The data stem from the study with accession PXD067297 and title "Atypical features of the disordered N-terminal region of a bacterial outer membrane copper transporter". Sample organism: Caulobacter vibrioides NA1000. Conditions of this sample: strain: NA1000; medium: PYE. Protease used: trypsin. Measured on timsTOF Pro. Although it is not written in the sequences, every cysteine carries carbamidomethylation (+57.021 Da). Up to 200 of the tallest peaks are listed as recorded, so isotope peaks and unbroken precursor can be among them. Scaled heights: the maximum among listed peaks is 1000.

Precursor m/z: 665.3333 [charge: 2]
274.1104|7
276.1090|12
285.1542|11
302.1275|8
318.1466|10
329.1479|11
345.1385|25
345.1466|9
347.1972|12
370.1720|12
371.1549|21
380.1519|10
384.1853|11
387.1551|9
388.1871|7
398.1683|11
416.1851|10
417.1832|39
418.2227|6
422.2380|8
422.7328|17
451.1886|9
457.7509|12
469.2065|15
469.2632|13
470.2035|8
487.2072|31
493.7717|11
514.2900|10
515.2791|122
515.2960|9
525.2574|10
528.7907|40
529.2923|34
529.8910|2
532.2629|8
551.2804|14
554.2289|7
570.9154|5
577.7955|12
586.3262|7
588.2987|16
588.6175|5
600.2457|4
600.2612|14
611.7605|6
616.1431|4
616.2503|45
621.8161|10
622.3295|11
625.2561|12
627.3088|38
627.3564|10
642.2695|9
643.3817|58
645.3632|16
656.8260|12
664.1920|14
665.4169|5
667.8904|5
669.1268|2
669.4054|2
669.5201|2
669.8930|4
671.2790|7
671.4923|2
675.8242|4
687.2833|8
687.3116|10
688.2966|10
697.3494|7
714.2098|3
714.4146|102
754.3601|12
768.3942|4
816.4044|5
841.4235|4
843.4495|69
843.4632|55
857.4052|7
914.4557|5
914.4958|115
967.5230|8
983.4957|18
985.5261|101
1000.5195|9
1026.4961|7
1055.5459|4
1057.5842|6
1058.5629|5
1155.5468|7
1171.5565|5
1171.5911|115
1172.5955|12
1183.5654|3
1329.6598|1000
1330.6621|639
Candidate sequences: {"SADAAAEAKPAAEK": "secure, 99%"}
Modified residues: none
Precursor error: -3.9 ppm
Matched intensity: 80%
Cleavages seen: 12 of 13
Measured neutral mass: 1328.652 Da
Specificity: one end was not made by the enzyme
Order not fixed by the main ion series: A12-E13
Peak labels: 347.20 = y3; 418.22 = y4; 515.28 = y5; 643.38 = y6; 714.41 = y7; 843.46 = y8; 422.24 = y8 2+; 914.50 = y9; 457.75 = y9 2+; 985.53 = y10; 528.79 = y11 2+; 1171.59 = y12; 621.82 = y13 2+; 345.14 = b4; 416.19 = b5; 487.21 = b6; 616.25 = b7; 687.28 = b8; 983.50 = b11; 1183.57 = b13; 967.52 = y10-H2O; 577.80 = y12-NH3 2+; 398.17 = b5-H2O; 469.21 = b6-H2O; 656.83 = precursor-NH3 2+; 1329.66 = precursor; 329.15 = int(ADAA); 529.29 = y11 2+ isotope; 1172.60 = y12 isotope; 1330.66 = precursor isotope